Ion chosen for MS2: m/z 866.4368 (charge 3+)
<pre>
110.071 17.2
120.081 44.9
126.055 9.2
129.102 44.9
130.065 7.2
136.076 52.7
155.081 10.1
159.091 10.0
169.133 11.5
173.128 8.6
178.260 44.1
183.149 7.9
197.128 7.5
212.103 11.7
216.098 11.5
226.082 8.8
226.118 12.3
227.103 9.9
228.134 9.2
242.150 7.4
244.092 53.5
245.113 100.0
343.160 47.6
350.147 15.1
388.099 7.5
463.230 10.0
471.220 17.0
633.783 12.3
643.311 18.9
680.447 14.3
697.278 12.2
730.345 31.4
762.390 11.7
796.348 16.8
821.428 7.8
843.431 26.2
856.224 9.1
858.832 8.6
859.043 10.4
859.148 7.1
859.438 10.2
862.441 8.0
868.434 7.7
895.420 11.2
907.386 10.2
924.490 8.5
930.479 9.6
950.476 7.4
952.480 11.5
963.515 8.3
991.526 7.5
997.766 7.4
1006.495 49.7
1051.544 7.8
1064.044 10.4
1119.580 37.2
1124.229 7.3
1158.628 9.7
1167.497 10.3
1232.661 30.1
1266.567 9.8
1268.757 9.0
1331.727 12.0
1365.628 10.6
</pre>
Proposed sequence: NEVQPSGPEDNVVIIYLSRAGNPE
Assignment confidence: 0.99
Calculated mass: 2596.2769 Da
Precursor mass error: +4.5 ppm
Cleavages seen: 12 of 23
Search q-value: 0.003
Taxon: Homo sapiens
Residues the ladder does not order: N1-E2, P5-N11, R19-N22, P23-E24
Ion assignments:
<pre>
110.071 17.2 [unassigned]
120.081 44.9 [unassigned]
126.055 9.2 [unassigned]
129.102 44.9 [unassigned]
130.065 7.2 [unassigned]
136.076 52.7 [imm(Y)]
155.081 10.1 [internal GP]
159.091 10.0 [unassigned]
169.133 11.5 [unassigned]
173.128 8.6 [unassigned]
178.260 44.1 [unassigned]
183.149 7.9 [unassigned]
197.128 7.5 [unassigned]
212.103 11.7 [internal NP]
216.098 11.5 [a2]
226.082 8.8 [b2-H2O]
226.118 12.3 [internal QP]
227.103 9.9 [y2-H2O]
228.134 9.2 [internal VQ]
242.150 7.4 [unassigned]
244.092 53.5 [b2]
245.113 100.0 [y2]
343.160 47.6 [b3]
350.147 15.1 [unassigned]
388.099 7.5 [unassigned]
463.230 10.0 [unassigned]
471.220 17.0 [b4]
633.783 12.3 [unassigned]
643.311 18.9 [y6]
680.447 14.3 [unassigned]
697.278 12.2 [unassigned]
730.345 31.4 [y7]
762.390 11.7 [unassigned]
796.348 16.8 [unassigned]
821.428 7.8 [y15-H2O^2]
843.431 26.2 [y8]
856.224 9.1 [unassigned]
858.832 8.6 [unassigned]
859.043 10.4 [unassigned]
859.148 7.1 [unassigned]
859.438 10.2 [unassigned]
862.441 8.0 [unassigned]
868.434 7.7 [unassigned]
895.420 11.2 [unassigned]
907.386 10.2 [unassigned]
924.490 8.5 [unassigned]
930.479 9.6 [unassigned]
950.476 7.4 [unassigned]
952.480 11.5 [unassigned]
963.515 8.3 [unassigned]
991.526 7.5 [unassigned]
997.766 7.4 [unassigned]
1006.495 49.7 [y9]
1051.544 7.8 [unassigned]
1064.044 10.4 [y20^2]
1119.580 37.2 [y10]
1124.229 7.3 [unassigned]
1158.628 9.7 [unassigned]
1167.497 10.3 [b11]
1232.661 30.1 [y11]
1266.567 9.8 [b12]
1268.757 9.0 [unassigned]
1331.727 12.0 [y12]
1365.628 10.6 [b13]
</pre>

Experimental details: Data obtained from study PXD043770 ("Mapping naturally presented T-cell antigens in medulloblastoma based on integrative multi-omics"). Material from Homo sapiens was analysed. A protease was not used on the sample before the peptides were measured. Spectra were acquired by HCD fragmentation; the instrument was Orbitrap Fusion Lumos.